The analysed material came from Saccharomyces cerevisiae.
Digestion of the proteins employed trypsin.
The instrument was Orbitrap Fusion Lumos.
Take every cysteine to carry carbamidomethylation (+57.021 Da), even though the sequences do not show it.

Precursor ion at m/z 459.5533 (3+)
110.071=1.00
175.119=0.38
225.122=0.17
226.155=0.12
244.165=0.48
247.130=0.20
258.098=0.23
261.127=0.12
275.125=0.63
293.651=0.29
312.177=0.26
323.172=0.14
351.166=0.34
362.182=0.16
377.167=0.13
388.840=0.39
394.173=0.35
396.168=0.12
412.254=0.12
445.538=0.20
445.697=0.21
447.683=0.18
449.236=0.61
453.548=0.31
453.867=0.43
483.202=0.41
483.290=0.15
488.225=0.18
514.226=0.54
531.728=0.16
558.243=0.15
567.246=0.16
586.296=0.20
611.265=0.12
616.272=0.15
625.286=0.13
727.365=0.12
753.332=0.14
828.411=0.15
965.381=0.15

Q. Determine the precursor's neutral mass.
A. 1375.638 Da. Working: subtract the proton mass 1.00728 from the m/z, then multiply by 3.

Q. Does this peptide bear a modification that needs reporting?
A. No, none.

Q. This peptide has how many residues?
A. Its length is 12 residues.

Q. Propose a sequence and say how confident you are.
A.
  HHHHTEDAPAPK (near certain, 99%)

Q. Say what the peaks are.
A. 110.07 [imm. H], 226.16 [y2-H2O], 244.17 [y2], 247.13 [a2], 275.13 [b2], 394.17 [b3-H2O], 412.25 [y4], 447.68 [b7++], 453.55 [prec-H2O+++], 483.20 [b8++], 483.29 [y5], 531.73 [b9++], 558.24 [b10-H2O++], 567.25 [b10++], 727.37 [y7], 828.41 [y8]

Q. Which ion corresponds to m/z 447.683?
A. For m/z 447.683, the assignment is b7++: the first 7 residues (HHHHTED), charge 2+.